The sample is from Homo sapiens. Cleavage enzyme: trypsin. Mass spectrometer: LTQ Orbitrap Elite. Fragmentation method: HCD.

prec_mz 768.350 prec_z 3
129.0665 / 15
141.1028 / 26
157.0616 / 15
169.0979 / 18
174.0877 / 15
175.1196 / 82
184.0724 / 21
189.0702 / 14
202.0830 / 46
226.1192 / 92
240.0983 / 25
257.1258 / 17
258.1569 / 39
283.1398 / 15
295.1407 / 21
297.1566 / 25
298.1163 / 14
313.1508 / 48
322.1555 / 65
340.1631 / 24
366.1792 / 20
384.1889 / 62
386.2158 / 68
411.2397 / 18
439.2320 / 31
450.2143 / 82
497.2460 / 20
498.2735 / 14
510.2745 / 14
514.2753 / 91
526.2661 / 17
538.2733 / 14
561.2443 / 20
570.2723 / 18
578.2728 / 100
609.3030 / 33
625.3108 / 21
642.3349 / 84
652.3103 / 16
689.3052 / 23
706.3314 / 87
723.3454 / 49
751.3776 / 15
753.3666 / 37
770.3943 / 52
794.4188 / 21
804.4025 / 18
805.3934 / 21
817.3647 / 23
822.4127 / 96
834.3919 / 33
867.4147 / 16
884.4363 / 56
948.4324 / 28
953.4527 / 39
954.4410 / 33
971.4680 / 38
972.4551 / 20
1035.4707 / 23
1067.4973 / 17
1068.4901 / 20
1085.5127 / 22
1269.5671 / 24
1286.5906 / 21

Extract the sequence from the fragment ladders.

Precursor: m/z 768.350; charge: 3+; neutral mass: 2302.028 Da.

y ions: C-terminus first, starting mass water plus a proton (19.018):
y1 175.1196: +156.1018 = R
y2 322.1555: +147.0359 = M(+15.99)
y3 450.2143: +128.0588 = Q
y4 578.2728: +128.0585 = Q
y5 706.3314: +128.0586 = Q
y6 834.3919: +128.0605 = Q
y7 948.4324: +114.0405 = N
y8 1035.4707: +87.0383 = S
What remains between the final y ion and the whole peptide (MH+)? 1267.56 = residues not identified by this step

Beginning at a proton (1.007), read the b ions from the N-terminus:
b2 169.0979: +168.0906 = a gap (could be A + P, in either order)
b3 297.1566: +128.0587 = Q
b4 384.1889: +87.0323 = S
b6 609.3030: +225.1141 = a gap (could be P + Q, in either order)
b ion 723.3454: +114.0424 = a gap consistent with N, or G + G
b ion 822.4127: +99.0673 = V
b ion 953.4527: +131.0400 = M
b ion 1067.4973: +114.0446 = a gap consistent with N, or G + G

From b 1067.4973, y 1035.4707 and the neutral mass: 201.07 = a gap (could be N + S, in either order)

From these steps alone: {168.0906}QS{225.1141}{114.0424}VM{114.0446}{201.07}SNQQQQM[+15.9949]R.

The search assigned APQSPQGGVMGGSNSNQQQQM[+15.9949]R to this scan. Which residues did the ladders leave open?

168.0906 Da is AP, whose residues add up to 168.090.
225.1141 Da is PQ, whose residues add up to 225.111.
114.0424 Da is GG, whose residues add up to 114.043.
114.0446 Da is GG, whose residues add up to 114.043.
201.07 Da is SN, whose residues add up to 201.075.
The peptide's calculated mass is 2302.018 Da.

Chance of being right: 0.99
Fragment ions: 175.1196 (y1+) | 322.1555 (y2+) | 450.2143 (y3+) | 578.2728 (y4+) | 706.3314 (y5+) | 834.3919 (y6+) | 948.4324 (y7+) | 1035.4707 (y8+) | 169.0979 (b2+) | 297.1566 (b3+) | 384.1889 (b4+) | 609.3030 (b6+) | 723.3454 (b8+) | 822.4127 (b9+) | 953.4527 (b10+) | 1067.4973 (b12+) | 258.1569 (y2-CH4SO+) | 386.2158 (y3-CH4SO+) | 514.2753 (y4-CH4SO+) | 561.2443 (y4-NH3+) | 642.3349 (y5-CH4SO+) | 689.3052 (y5-NH3+) | 770.3943 (y6-CH4SO+) | 817.3647 (y6-NH3+) | 884.4363 (y7-CH4SO+) | 971.4680 (y8-CH4SO+) | 1085.5127 (y9-CH4SO+) | 1286.5906 (y12-CH4SO+) | 366.1792 (b4-H2O+) | 804.4025 (b9-H2O+) | 805.3934 (b9-NH3+) | 141.1028 (a2+) | 794.4188 (a9+) | 174.0877 (internal SN-CO) | 184.0724 (internal SN-H2O) | 189.0702 (internal MG) | 202.0830 (internal SN) | 226.1192 (internal PQ) | 257.1258 (internal QQ) | 283.1398 (internal PQG) | 295.1407 (internal PQS-H2O) | 313.1508 (internal PQS) | 340.1631 (internal PQGG) | 439.2320 (internal PQGGV) | 570.2723 (internal PQGGVM)